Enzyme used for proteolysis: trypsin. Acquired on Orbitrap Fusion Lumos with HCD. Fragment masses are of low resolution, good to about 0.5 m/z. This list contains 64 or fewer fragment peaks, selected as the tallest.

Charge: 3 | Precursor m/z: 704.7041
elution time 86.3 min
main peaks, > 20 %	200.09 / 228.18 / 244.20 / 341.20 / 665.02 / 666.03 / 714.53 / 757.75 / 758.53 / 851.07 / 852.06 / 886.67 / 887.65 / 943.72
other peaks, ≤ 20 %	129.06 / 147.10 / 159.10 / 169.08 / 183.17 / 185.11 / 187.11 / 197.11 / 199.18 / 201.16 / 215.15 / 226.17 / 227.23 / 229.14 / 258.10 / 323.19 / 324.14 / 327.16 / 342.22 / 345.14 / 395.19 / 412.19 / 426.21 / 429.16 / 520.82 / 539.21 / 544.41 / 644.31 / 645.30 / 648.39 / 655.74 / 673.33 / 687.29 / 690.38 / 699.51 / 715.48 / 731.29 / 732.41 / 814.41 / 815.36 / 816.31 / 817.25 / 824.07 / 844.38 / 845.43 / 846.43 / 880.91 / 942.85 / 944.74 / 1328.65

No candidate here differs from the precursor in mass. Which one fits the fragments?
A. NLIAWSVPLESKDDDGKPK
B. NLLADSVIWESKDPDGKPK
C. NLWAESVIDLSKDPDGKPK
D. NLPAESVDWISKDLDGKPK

Option A, NLIAWSVPLESKDDDGKPK. b and y ion matches: 16 for A, 13 for B, 9 for C and 9 for D.

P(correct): 99%
Fragment annotation:
129.06,y1-H2O
147.10,y1
159.10,Imm-W
200.09,a2
215.15,y4++
226.17,y2-H2O
228.18,b2
244.20,y2
323.19,b3-H2O
341.20,b3
395.19,b4-NH3
412.19,b4
429.16,y4
544.41,y5
665.02,y12++
714.53,y13++
851.07,y15++
886.67,y16++
1328.65,y12